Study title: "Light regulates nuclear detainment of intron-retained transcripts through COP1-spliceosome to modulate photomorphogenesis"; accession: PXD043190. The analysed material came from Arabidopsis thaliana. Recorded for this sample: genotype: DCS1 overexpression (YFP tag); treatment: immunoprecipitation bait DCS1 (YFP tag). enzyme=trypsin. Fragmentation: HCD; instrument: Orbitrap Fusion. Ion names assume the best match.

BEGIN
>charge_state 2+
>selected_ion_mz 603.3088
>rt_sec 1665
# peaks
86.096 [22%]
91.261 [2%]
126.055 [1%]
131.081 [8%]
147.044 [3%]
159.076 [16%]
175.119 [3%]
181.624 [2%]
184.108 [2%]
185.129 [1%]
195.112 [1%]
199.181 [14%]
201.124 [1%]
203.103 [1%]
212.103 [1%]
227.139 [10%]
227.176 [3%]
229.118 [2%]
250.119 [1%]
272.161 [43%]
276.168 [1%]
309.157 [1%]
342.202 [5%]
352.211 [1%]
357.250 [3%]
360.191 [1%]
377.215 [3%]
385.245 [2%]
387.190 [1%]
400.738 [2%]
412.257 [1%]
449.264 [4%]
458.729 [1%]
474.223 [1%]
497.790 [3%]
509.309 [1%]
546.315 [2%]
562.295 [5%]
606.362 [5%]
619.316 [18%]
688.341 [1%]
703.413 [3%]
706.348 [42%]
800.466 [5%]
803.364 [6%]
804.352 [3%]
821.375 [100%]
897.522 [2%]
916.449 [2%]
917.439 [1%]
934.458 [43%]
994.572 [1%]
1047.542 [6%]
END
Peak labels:
* 175.12 = y1
* 276.17 = y2
* 377.22 = y3
* 562.30 = y5
* 619.32 = y6
* 706.35 = y7
* 821.38 = y8
* 934.46 = y9
* 1047.54 = y10
* 159.08 = b2
* 272.16 = b3
* 385.25 = b4
* 360.19 = y3-NH3
* 688.34 = y7-H2O
* 803.36 = y8-H2O
* 804.35 = y8-NH3
* 916.45 = y9-H2O
* 917.44 = y9-NH3
* 458.73 = y9-H2O 2+
* 131.08 = a2
* 357.25 = a4
* 185.13 = int AL
* 199.18 = int LI-CO
* 201.12 = int ID-CO
* 203.10 = int TT
* 227.18 = int LI
* 229.12 = int ID
* 342.20 = int LID
* 86.10 = L/I immonium
Ranked matches:
- SALIDSGGQTTR, probability 99%
Mods: none
Calculated monoisotopic mass: 1204.6048 Da
Cleavages seen: 9 of 11
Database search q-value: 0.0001
Precursor neutral mass: 1204.603 Da
Specificity: one end was not made by the enzyme
Residues the ladder does not order: S1-A2, G8-Q9